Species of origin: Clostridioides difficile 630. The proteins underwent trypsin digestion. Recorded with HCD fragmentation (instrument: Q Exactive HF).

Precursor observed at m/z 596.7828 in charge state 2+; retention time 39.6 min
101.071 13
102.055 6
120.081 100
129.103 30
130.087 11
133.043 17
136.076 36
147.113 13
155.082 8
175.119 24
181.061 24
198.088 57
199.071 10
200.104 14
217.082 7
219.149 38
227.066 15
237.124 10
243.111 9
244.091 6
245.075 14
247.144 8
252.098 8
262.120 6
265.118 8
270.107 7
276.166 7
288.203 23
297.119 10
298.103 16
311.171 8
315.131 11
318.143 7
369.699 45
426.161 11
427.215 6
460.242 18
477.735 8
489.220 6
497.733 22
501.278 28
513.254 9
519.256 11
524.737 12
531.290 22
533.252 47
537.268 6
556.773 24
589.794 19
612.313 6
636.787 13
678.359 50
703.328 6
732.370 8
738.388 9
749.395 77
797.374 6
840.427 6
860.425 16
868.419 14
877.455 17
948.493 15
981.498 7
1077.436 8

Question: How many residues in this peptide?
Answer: 10 amino acid residues.

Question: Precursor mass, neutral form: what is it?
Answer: Subtract 1.00728 from the m/z and multiply the result by 2: 1191.551 Da.

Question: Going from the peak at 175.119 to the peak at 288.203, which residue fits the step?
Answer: Taking the difference yields 113.084, in agreement with leucine or isoleucine (L/I), residue mass 113.084.

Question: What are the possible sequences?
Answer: EDAQAFNEIR
Confidence: confident, 99%

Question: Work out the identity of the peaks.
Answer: y1+ (175.119) | y2+ (288.203) | y4+ (531.290) | y5+ (678.359) | y6+ (749.395) | y7+ (877.455) | y8+ (948.493) | b2+ (245.075) | y6-NH3+ (732.370) | y7-NH3+ (860.425) | b2-H2O+ (227.066) | b3-H2O+ (298.103) | b4-H2O+ (426.161) | a1+ (102.055) | a2+ (217.082) | int. DAQ (315.131) | immonium Q (101.071) | immonium F (120.081)

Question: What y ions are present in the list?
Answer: y1, y2, y4, y5, y6, y7 and y8.

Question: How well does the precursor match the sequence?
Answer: From the calculated m/z, 596.7833, an error of -0.8 ppm follows.

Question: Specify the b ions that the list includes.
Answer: b2.

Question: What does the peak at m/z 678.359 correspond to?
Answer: At m/z 678.359: y5+, corresponding to the last 5 residues (FNEIR), charge 1+.